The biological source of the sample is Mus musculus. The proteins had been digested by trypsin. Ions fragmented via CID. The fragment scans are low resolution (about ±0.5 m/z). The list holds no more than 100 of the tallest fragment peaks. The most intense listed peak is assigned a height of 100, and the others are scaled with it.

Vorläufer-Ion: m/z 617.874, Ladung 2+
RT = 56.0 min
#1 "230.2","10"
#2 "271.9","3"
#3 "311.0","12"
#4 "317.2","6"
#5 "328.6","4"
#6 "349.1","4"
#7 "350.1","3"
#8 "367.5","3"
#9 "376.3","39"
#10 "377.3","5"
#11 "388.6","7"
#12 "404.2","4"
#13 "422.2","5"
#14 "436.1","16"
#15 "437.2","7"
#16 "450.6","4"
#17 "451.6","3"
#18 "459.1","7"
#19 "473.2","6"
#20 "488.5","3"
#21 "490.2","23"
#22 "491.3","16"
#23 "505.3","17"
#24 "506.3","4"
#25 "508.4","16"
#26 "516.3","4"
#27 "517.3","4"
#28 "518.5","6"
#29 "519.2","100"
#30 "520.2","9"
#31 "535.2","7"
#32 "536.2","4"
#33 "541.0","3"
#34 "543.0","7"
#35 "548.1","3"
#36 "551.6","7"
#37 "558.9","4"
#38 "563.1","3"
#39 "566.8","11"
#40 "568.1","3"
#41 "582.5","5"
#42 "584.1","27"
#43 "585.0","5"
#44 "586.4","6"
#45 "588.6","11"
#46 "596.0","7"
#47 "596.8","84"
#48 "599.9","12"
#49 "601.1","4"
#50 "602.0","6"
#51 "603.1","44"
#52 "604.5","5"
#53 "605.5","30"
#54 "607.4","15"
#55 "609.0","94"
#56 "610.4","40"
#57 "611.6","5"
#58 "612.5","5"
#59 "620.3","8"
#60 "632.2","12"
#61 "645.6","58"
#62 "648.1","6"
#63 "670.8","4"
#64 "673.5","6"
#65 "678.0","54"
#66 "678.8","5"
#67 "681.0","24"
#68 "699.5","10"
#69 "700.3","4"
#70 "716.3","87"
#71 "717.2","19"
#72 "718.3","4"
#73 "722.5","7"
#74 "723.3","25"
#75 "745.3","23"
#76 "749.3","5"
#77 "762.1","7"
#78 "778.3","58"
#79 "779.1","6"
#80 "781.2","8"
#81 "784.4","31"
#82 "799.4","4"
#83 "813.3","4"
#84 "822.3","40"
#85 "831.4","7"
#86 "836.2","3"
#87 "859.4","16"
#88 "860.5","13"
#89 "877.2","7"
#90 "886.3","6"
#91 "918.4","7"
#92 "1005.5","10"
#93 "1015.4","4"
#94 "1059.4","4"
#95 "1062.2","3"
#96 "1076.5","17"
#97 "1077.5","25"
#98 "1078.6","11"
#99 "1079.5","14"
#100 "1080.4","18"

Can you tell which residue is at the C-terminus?
K, that is, lysine.

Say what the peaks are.
317.2 b1, 376.3 y1 or a2, 404.2 b2, 473.2 y2-NH3, 490.2 y2, 519.2 b3, 520.2 b3 M+1, 586.4 y3-NH3, 603.1 y3, 609.0 precursor-H2O(2+), 632.2 b4, 716.3 y4, 717.2 y4 M+1, 745.3 b5, 813.3 y5-H2O, 859.4 b6, 918.4 y6

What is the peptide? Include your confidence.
{"[TMT6plex]-SSDLINK[TMT6plex]": "firm, 99%"}

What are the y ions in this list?
y2, y3, y4 and y6.

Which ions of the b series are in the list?
b1, b2, b3, b4, b5 and b6.

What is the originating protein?
UPF0606 protein KIAA1549 (Kiaa1549, Q68FD9), residues 1245 to 1251 (not unique: other genes encoding it, 1).

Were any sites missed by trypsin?
None.